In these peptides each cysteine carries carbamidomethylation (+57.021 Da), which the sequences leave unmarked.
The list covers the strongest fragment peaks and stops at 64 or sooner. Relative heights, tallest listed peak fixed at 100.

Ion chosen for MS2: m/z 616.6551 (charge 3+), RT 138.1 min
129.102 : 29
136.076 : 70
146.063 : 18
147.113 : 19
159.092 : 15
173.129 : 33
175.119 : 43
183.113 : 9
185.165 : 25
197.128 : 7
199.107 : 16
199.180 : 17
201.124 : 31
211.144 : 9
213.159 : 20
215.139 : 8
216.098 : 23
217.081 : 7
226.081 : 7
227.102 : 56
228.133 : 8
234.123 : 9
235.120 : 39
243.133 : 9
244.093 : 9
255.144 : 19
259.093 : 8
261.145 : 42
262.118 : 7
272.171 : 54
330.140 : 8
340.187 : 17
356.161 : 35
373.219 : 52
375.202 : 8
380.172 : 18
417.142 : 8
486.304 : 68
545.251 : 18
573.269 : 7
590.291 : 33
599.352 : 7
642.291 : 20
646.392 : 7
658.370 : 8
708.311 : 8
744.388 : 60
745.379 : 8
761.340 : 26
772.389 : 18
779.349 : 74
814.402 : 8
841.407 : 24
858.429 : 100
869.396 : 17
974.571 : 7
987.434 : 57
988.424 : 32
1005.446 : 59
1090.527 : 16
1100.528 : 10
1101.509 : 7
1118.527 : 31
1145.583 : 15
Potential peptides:
  ISQNFLSSINEEITPR, probability 0.99
Modifications: none
Theoretical neutral mass: 1846.9425 Da
Precursor error: +0.5 ppm
Explained intensity: 37%
Cleavages seen: 9 of 15
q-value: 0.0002
Protein match: Breakpoint cluster region protein (Bcr, Q6PAJ1)
Position in protein: 679-694
Species: Mus musculus
Measured neutral mass: 1846.943 Da
Fragment assignments:
175.119  y1
272.171  y2
373.219  y3
486.304  y4
744.388  y6
858.429  y7
1145.583  y10
201.124  b2
590.291  b5
255.144  y2-NH3
841.407  y7-NH3
183.113  b2-H2O
573.269  b5-NH3
772.389  b7-H2O
173.129  a2
330.140  internal SQN
375.202  internal NFL

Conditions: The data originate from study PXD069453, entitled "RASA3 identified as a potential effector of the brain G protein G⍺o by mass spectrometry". Source organism: Mus musculus. Recorded for this sample: material: whole brain lysate immunoprecipitate; treatment: anti-Gαo IP, GDP; dose: 100 µM nucleotide; extract: gel plug in-gel tryptic digest. Digestion enzyme: trypsin. MS/MS acquired on Q Exactive Plus.